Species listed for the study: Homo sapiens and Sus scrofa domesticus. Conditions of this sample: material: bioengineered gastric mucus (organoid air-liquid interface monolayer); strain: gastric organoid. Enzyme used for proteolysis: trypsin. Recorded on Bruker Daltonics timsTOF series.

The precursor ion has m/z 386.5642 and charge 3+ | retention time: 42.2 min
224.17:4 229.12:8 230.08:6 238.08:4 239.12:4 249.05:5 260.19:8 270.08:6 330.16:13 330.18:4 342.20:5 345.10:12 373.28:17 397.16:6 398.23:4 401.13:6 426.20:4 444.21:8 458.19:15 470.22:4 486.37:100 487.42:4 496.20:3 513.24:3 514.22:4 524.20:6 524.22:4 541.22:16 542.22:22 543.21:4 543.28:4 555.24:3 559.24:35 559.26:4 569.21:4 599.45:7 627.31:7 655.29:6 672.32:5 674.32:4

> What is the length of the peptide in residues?
A total of 10 residues.

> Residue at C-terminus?
The residue is lysine (K).

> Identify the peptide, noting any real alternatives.
TLDNDILLIK
Conf.: firm, 99%

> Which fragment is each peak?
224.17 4 none
229.12 8 none
230.08 6 int DN
238.08 4 none
239.12 4 none
249.05 5 none
260.19 8 none
270.08 6 none
330.16 13 b3
330.18 4 none
342.20 5 none
345.10 12 none
373.28 17 y3
397.16 6 none
398.23 4 none
401.13 6 none
426.20 4 b4-H2O
444.21 8 b4
458.19 15 int LDND
470.22 4 none
486.37 100 y4
487.42 4 none
496.20 3 none
513.24 3 none
514.22 4 none
524.20 6 none
524.22 4 none
541.22 16 b5-H2O
542.22 22 b5-NH3
543.21 4 none
543.28 4 none
555.24 3 none
559.24 35 b5
559.26 4 none
569.21 4 none
599.45 7 y5
627.31 7 none
655.29 6 b6-NH3
672.32 5 b6
674.32 4 none

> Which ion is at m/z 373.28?
The peak at m/z 373.28 is assigned to y3, which represents the last 3 residues (LIK), charge 1+.

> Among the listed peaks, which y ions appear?
y3, y4 and y5.

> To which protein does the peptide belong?
Trypsin-2 (PRSS2, P07478, Homo sapiens), residues 103 to 112 (other genes whose proteins hold it: 2).